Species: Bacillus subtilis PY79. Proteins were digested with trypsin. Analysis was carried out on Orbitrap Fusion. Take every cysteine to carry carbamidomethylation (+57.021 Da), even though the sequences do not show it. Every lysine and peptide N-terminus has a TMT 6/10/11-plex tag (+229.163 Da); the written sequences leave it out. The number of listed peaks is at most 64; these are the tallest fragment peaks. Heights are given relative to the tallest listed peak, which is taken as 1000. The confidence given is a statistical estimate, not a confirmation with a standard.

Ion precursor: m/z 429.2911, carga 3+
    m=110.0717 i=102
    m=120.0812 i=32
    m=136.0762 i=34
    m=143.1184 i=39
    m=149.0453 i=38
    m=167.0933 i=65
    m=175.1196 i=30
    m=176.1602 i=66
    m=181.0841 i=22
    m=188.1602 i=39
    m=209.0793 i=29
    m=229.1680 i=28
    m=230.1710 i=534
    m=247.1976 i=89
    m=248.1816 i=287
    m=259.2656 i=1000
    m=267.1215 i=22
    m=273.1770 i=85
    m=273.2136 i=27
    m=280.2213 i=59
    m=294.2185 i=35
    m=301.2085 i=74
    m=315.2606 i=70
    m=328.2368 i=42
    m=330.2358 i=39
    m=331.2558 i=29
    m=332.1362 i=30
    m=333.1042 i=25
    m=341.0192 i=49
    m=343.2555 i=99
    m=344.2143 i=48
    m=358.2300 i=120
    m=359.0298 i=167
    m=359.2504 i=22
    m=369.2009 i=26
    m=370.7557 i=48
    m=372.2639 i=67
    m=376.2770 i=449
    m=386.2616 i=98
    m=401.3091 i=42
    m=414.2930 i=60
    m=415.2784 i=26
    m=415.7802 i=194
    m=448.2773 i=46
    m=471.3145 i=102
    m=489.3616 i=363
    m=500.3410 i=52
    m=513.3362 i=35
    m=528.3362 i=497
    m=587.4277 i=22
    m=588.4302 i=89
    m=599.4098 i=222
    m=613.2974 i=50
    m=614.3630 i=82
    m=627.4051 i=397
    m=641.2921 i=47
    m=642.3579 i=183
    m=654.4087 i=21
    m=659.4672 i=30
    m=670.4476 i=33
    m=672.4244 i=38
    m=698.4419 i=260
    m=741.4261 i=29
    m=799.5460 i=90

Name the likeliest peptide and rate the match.
LAGGVAVIK, 99%

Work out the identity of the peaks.
- y1, 376.28
- y2, 489.36
- y3, 588.43
- y4, 659.47
- y4++, 330.24
- b1, 343.26
- b2, 414.29
- b3, 471.31
- b4, 528.34
- b5, 627.41
- b6, 698.44
- y1-NH3, 359.25
- a1, 315.26
- a4, 500.34
- a5, 599.41
- a6, 670.45
- intact tag, 230.17

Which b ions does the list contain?
b1, b2, b3, b4, b5 and b6.

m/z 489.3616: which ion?
The annotation at m/z 489.3616 is y2, which stands for the last 2 residues (IK), charge 1+.

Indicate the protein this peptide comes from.
Chaperonin GroEL (groEL, P28598), residues 370 to 378.